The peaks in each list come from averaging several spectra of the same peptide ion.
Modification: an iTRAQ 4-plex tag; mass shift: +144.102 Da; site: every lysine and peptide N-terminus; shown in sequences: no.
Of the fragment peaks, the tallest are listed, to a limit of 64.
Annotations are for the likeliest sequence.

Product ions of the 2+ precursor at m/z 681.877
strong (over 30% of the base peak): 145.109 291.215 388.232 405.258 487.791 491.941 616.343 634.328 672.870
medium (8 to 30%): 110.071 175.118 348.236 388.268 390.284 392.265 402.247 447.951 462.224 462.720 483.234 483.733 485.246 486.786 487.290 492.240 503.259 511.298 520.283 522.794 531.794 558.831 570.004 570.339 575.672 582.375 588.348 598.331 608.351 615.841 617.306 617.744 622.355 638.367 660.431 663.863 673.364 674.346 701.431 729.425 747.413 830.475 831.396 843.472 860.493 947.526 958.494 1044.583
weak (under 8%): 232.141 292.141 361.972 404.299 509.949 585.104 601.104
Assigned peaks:
  291.215 y1+ +K
  405.258 y2+ +N
  520.283 y3+ +D
  634.328 y4+ +N
  747.413 y5+ +I
  860.493 y6+ +L
  947.526 y7+ +S
  1044.583 y8+ +P
  522.794 y8++
  232.141 b1+ +S
  503.259 b4+ +SPS
  616.343 b5+ +L
  729.425 b6+ +I
  843.472 b7+ +N
  958.494 b8+ +D
  617.306 y4-NH3+
  485.246 b4-H2O+
  598.331 b5-H2O+
  388.232 a3+
  588.348 a5+
  701.431 a6+
  672.870 precursor-H2O++
  673.364 precursor-NH3++
  145.109 cleaved tag
Likeliest peptide: SSPSLINDNK (confidence 99%)
Modifications: only the fixed ones; Chemical formula: C52[13C]6H99N15[15N]2O20; Calculated monoisotopic mass: 1361.7394 Da; Matched intensity: 53%

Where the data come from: Sample from Plasmodium falciparum. Fragmentation method: HCD.